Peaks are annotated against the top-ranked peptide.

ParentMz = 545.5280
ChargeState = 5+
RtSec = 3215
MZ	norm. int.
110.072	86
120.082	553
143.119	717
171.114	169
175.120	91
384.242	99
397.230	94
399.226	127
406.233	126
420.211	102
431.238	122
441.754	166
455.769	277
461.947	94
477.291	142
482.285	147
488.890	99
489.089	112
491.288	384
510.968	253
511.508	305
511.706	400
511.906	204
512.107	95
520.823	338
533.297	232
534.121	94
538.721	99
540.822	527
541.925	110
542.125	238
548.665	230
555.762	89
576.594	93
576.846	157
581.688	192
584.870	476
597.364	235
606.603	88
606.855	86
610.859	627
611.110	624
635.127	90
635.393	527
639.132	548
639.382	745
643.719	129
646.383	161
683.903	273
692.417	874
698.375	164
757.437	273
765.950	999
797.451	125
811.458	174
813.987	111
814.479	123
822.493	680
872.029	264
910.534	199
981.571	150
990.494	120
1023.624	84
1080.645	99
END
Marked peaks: 175.120 is y1 | 431.238 is y3 | 520.823 is y8^2 | 584.870 is y9^2 | 635.393 is y10^2 | 692.417 is y11^2 | 461.947 is y11^3 | 765.950 is y12^2 | 510.968 is y12^3 | 822.493 is y13^2 | 548.665 is y13^3 | 872.029 is y14^2 | 581.688 is y14^3 | 643.719 is y16^3 | 488.890 is y20^5 | 511.508 is y21^5 | 534.121 is y22^5 | 171.114 is b2 | 441.754 is b8^2 | 981.571 is b9 | 491.288 is b9^2 | 1080.645 is b10 | 540.822 is b10^2 | 597.364 is b11^2 | 683.903 is y11-NH3^2 | 757.437 is y12-NH3^2 | 813.987 is y13-NH3^2 | 482.285 is b9-H2O^2 | 143.119 is a2 | 541.925 is parent-H2O^5 | 542.125 is parent-NH3^5 | 110.072 is immonium H | 120.082 is immonium F | 489.089 is y20^5 isotope | 511.706 is y21^5 isotope | 511.906 is y21^5 2nd isotope | 512.107 is y21^5 3rd isotope
Possible identities:
1. GLLHRAFSVVLFNTKNRILIQQR: very high, 99%
Modifications: none
Protein: Isopentenyl-diphosphate delta-isomerase 2 (IDI2, Q9BXS1)
Stretches of unproven order: H4-F7, N16-I20

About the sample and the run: The origin of the sample is Homo sapiens. The peptides come from proteins digested with trypsin. Frag. method: HCD.